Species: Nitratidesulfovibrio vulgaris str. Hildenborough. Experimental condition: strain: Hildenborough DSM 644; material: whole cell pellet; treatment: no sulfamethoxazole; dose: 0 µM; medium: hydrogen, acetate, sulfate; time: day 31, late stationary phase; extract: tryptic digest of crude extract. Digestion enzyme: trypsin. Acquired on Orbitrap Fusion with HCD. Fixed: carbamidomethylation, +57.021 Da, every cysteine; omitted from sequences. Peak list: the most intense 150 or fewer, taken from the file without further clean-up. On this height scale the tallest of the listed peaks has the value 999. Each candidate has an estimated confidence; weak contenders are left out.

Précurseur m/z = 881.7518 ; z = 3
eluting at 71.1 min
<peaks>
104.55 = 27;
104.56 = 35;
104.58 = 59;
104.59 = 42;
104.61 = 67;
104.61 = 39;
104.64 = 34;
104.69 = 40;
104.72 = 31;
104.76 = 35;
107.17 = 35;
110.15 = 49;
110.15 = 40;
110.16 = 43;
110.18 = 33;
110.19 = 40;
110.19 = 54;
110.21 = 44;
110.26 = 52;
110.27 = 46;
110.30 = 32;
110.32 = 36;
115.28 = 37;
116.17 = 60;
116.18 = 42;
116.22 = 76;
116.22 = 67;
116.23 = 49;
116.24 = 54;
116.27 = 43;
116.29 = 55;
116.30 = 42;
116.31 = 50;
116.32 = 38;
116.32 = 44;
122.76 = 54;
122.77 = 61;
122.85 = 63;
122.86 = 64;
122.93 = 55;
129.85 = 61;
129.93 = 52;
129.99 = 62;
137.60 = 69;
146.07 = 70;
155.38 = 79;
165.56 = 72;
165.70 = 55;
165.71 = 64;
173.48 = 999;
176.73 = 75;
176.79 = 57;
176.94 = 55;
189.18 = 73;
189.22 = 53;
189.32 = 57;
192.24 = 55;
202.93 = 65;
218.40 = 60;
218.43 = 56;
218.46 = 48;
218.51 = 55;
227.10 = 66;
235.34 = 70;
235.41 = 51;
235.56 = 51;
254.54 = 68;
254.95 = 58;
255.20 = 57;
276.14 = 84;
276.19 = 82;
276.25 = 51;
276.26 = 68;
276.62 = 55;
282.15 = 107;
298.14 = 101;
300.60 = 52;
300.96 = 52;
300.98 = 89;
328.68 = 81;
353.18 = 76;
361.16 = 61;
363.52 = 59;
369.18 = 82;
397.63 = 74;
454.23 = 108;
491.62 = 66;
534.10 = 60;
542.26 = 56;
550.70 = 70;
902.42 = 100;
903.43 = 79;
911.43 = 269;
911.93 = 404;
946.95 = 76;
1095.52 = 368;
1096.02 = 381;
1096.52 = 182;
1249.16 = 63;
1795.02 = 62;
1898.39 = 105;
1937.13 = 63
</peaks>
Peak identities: 282.15 b3+, 353.18 b4+, 454.23 b5+, 902.42 b10-NH3+, 903.43 b10-NH3+ M+1, 911.43 y18++, 911.93 y18++ M+1, 946.95 y19++, 1095.52 y22++, 1096.02 y22++ M+1, 1096.52 y22++ M+2
Leading candidate: [Gln->pyro-Glu]-QVAATPEAAPVSDMGDSKSADMAALAR, probability 60%